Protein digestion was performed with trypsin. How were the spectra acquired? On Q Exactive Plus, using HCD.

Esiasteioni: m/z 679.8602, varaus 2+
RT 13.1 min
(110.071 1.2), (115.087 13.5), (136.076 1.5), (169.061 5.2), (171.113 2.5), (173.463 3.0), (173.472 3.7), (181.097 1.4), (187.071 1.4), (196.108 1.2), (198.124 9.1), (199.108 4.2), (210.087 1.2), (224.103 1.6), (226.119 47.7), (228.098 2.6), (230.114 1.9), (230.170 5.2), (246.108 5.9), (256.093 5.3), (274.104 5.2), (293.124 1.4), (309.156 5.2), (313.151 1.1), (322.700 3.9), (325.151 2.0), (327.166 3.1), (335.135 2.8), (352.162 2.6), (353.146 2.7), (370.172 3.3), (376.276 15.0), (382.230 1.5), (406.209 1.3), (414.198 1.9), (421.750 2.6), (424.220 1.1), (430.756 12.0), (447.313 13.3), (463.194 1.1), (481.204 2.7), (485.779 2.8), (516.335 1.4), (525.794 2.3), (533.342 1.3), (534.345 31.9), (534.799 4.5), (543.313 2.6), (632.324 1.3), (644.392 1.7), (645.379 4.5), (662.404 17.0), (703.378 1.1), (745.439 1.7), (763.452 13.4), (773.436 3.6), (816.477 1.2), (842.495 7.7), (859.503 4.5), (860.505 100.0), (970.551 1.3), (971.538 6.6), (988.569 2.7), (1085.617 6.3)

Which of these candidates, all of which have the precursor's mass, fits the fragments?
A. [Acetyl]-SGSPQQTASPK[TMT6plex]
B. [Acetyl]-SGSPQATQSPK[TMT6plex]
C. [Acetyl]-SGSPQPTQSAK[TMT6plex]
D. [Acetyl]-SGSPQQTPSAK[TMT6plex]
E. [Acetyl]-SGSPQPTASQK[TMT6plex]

Which one? C, [Acetyl]-SGSPQPTQSAK[TMT6plex]. The b and y ion matches total 8 for A, 8 for B, 13 for C, 10 for D and 11 for E.

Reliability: confident, 99%
Assignments: 376.28 y1, 447.31 y2, 534.35 y3, 662.40 y4, 763.45 y5, 382.23 y5²⁺, 860.51 y6, 430.76 y6²⁺, 988.57 y7, 1085.62 y8, 543.31 y8²⁺, 187.07 b2, 274.10 b3, 516.34 y3-H2O, 644.39 y4-H2O, 645.38 y4-NH3, 745.44 y5-H2O, 842.50 y6-H2O, 421.75 y6-H2O²⁺, 970.55 y7-H2O, 971.54 y7-NH3, 485.78 y7-H2O²⁺, 534.80 y8-NH3²⁺, 169.06 b2-H2O, 256.09 b3-H2O, 353.15 b4-H2O, 481.20 b5-H2O, 246.11 a3, 171.11 internal PT-CO, 181.10 internal PT-H2O, 198.12 internal PQ-CO, 199.11 internal PT, 226.12 internal PQ, 230.11 internal TQ, 309.16 internal QPT-H2O, 313.15 internal SPQ, 327.17 internal QPT, 370.17 internal GSPQ, 414.20 internal PTQS, 424.22 internal PQPT, 230.17 intact tag